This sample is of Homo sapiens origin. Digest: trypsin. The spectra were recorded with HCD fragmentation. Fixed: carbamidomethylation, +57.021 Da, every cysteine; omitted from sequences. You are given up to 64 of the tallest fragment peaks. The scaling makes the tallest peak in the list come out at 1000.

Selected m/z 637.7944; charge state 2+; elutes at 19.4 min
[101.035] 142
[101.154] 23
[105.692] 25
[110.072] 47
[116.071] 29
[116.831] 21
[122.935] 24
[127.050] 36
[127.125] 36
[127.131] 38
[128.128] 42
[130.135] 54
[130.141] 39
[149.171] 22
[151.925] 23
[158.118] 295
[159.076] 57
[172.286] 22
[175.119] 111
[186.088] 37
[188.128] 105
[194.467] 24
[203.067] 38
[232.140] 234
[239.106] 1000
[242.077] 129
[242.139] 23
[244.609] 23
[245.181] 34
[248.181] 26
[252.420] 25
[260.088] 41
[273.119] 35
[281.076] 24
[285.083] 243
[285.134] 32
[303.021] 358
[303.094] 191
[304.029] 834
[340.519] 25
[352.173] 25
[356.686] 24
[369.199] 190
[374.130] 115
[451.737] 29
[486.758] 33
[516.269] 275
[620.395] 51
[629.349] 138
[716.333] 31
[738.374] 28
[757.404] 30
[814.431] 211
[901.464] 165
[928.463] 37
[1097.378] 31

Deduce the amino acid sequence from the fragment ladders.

Given a precursor m/z of 637.7944 and a charge of 2+, the neutral mass equals 1273.574 Da.

y-ion ladder, read starting at the C-terminus, from H2O plus a proton (19.018):
y1 175.119: +156.101 = R
y2 232.140: +57.021 = G
y3 369.199: +137.059 = H
y4 516.269: +147.070 = F
y5 629.349: +113.080 = L/I
y6 757.404: +128.055 = Q
y7 814.431: +57.027 = G
y8 901.464: +87.033 = S
Subtract the last y ion from the whole peptide (MH+): 373.12 = a gap that this step does not resolve

b ladder from the N-terminus, baseline proton = 1.007:
b1 101.035: +100.028 = G with the terminal +43.01
b3 303.094: +202.059 = a gap that fits A + M, or D + S (order open)
b4 374.130: +71.036 = A

Partial sequence: [Carbamyl]-G<202.059>ASGQLFHGR. Read L as L or I.

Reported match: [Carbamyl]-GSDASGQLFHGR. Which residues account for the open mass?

SD weighs 202.059, for the gap of 202.059.
Calculated mass 1273.580 Da; observed 1273.574 Da.

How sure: 99%
Peak annotations: 516.269 (y_4); 285.083 (b_3-H2O); 232.140 (y_2); 814.431 (y_7); 303.094 (b_3); 369.199 (y_3); 901.464 (y_8); 101.035 (b_1); 629.349 (y_5); 374.130 (b_4); 175.119 (y_1); 110.072 (immonium H); 273.119 (internal SGQ); 486.758 (y_9^2); 757.404 (y_6); 352.173 (y_3-NH3)